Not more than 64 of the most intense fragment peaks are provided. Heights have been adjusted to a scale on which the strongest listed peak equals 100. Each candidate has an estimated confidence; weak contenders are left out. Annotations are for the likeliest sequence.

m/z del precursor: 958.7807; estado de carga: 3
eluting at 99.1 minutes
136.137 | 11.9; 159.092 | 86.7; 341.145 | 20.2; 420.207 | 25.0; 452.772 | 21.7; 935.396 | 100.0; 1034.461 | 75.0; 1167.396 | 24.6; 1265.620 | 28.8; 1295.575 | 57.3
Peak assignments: immonium W = 159.09 | int(PQD) = 341.15 | y4 = 420.21 | y8 = 935.40 | y9 = 1034.46 | b10 = 1265.62 | y11 = 1295.58
Ranked matches:
1. IMKPQDFEYIWQNFVEQEEGESK | 60%
Measured neutral mass: 2873.320 Da

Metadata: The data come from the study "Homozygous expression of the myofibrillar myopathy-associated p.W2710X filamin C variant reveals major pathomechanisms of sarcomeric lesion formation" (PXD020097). Sample source (organism): Mus musculus. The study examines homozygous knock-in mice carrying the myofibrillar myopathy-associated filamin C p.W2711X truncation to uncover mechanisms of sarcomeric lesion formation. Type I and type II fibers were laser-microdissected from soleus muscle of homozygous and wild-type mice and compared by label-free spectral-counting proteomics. Recorded for this sample: material: soleus muscle fiber sarcoplasm, laser-microdissected; extract: tryptic digest. Digestion of the proteins employed trypsin. Instrument used: Q Exactive.